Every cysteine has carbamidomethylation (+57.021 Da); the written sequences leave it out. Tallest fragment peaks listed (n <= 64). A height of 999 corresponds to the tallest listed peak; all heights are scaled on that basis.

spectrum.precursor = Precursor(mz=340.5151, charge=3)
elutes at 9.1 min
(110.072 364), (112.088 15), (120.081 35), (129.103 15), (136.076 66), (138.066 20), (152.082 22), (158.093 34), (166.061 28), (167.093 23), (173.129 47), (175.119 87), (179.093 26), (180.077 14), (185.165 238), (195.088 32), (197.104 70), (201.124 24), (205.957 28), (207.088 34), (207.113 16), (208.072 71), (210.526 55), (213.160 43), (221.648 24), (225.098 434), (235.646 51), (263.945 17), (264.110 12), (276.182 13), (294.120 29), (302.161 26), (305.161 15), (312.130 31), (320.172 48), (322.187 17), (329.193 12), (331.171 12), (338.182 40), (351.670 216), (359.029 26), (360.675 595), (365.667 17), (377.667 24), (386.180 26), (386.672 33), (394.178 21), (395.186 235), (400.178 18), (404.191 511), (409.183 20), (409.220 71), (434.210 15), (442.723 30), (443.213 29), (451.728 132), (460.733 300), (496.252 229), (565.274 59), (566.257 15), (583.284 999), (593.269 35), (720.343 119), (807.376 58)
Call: VLSHSSSFR
Posterior probability: 0.99
Molecular formula: C44H70N14O14
Mass error: +3.8 ppm
Cleavages seen: 8 of 8
Species: Homo sapiens
Peak identities: {"y1+": 175.119, "y2+": 322.187, "y3+": 409.220, "y4+": 496.252, "y5+": 583.284, "y6+": 720.343, "y6++": 360.675, "y7+": 807.376, "y7++": 404.191, "y8++": 460.733, "b2+": 213.160, "y1-NH3+": 158.093, "y2-NH3+": 305.161, "y5-H2O+": 565.274, "y5-NH3+": 566.257, "y6-H2O++": 351.670, "y7-H2O++": 395.186, "y8-H2O++": 451.728, "a2+": 185.165, "internal LS-CO": 173.129, "internal SH-CO": 197.104, "internal LS": 201.124, "internal SH-H2O": 207.088, "internal SH": 225.098, "internal SHS-H2O": 294.120, "internal SHS": 312.130, "internal LSH-H2O": 320.172, "internal LSH": 338.182, "immonium H": 110.072, "immonium R-NH3": 112.088, "immonium F": 120.081}

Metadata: Organism of origin: Homo sapiens. Sample details: strain: U2OS; material: cells; method: Q Exactive HF; fraction: F5. Protein cleavage by trypsin. Note that fragmentation was by HCD.